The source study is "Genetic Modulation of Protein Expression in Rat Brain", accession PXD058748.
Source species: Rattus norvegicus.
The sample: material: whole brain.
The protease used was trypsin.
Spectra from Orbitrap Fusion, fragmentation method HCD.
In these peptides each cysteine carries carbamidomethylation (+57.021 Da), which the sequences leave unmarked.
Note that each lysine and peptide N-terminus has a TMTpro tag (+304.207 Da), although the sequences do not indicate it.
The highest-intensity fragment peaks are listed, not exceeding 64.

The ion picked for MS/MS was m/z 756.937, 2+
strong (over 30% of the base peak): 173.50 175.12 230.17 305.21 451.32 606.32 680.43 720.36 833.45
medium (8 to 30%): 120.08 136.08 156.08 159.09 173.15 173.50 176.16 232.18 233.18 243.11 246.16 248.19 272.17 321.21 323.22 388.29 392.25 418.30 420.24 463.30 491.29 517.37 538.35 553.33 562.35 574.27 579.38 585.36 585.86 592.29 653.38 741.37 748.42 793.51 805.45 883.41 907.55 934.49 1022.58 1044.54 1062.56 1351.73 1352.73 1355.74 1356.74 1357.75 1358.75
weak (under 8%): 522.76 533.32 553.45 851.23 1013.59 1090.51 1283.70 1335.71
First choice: WDNLTQK
ID confidence: confident, 99%
Monoisotopic mass: 1511.8593 Da | Share of listed intensity explained: 39% | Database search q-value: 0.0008 | From protein: Dystrophin (Dmd, P11530) | Stretches of unproven order: none
Annotated peaks:
159.09,immonium W
305.21,intact tag
451.32,y1
463.30,a1
491.29,b1
562.35,y2-NH3
579.38,y2
606.32,b2
680.43,y3
720.36,b3
748.42,parent-NH3++
793.51,y4
805.45,a4
833.45,b4
907.55,y5
934.49,b5
1022.58,y6
1044.54,b6-H2O
1062.56,b6